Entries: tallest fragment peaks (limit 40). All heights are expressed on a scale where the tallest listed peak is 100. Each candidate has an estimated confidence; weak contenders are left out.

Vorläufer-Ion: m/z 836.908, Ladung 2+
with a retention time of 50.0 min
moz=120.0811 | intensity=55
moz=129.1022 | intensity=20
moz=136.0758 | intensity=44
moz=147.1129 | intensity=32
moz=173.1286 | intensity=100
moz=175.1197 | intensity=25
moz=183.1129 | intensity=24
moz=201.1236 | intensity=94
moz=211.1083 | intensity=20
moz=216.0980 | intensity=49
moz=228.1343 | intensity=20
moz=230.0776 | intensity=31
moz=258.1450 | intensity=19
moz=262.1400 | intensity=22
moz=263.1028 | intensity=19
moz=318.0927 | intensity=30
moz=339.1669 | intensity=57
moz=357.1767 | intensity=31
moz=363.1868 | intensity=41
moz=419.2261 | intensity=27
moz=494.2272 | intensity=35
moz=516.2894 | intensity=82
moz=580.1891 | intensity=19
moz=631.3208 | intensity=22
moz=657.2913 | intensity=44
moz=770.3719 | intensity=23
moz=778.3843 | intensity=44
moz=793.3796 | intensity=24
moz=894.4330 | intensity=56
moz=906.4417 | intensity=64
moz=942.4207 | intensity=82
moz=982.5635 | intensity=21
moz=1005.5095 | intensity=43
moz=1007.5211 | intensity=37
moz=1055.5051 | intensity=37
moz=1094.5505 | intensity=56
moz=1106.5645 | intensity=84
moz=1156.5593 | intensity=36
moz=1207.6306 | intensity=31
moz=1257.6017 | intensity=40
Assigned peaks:
147.11	y1 +K
262.14	y2 +D
363.19	y3 +T
494.23	y4 +M
657.29	y5 +Y
770.37	y6 +I
942.42	y8 +GD
1055.51	y9 +L
1156.56	y10 +T
1257.60	y11 +T
201.12	b2 +SL
129.10	y1-18
183.11	b2-18
173.13	a2
216.10	int SQ
136.08	imm Y
Best match: SLSQTTLGDIYMTDK [very high]
PTMs: none
Elemental formula: C71H117N17O27S
Calculated monoisotopic mass: 1671.8026 Da
Explained intensity: 44%
Backbone bonds with an ion: 11 of 14
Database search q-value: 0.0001
Measured neutral mass: 1671.801 Da
Order taken from the database: S1-L2, S3-Q4, G8-D9

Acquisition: Proteolysis: trypsin. MS2 fragmentation method: HCD.